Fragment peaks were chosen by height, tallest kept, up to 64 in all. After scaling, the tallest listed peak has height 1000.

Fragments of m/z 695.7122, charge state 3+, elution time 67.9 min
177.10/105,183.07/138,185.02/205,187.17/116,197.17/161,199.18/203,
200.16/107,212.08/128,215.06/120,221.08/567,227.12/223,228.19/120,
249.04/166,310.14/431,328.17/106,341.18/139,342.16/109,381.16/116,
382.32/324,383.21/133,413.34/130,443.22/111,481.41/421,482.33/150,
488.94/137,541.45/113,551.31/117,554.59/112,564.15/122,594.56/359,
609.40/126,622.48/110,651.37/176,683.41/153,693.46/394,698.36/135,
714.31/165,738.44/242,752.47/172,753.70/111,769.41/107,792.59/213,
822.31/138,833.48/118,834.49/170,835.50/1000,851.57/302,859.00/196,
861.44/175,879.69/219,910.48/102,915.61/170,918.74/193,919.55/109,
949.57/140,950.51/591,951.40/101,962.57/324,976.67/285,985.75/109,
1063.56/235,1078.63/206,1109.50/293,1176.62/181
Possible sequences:
- TFYGLHQDFPSVVLVGLGK(+8) [very strong]
Modified residues: a heavy SILAC label on K19
Monoisotopic mass: 2084.1186 Da
Precursor mass error: -1.8 ppm
Bonds covered: 11 of 18
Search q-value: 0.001
Observed mass: 2084.115 Da
Residues the ladder does not order: T1-F2, Y3-L5, H6-D8, G16-L17, G18-K19
Fragment matches: y2+ 212.08, a2+ 221.08, b2+ 249.04, y4+ 382.32, y5+ 481.41, y5+ iso1 482.33, y10++ 488.94, y6+ 594.56, y7+ 693.46, y14++ 752.47, y8+ 792.59, y9+ 879.69, b8+ 962.57, y10+ 976.67, b9+ 1109.50

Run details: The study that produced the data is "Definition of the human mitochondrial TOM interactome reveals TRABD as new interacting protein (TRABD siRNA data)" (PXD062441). Taxon: Homo sapiens. The sample: strain: HEK293 Flp-In T-REx; material: whole cell lysate; medium: SILAC DMEM high glucose with 10% dialyzed FBS; time: 72 h after siRNA transfection; silac mix: TRABD siRNA versus non-targeting siRNA. Proteins were digested with trypsin. How were the spectra acquired? On Orbitrap Ascend, using HCD. Expect fragment mass errors of up to 0.5 m/z.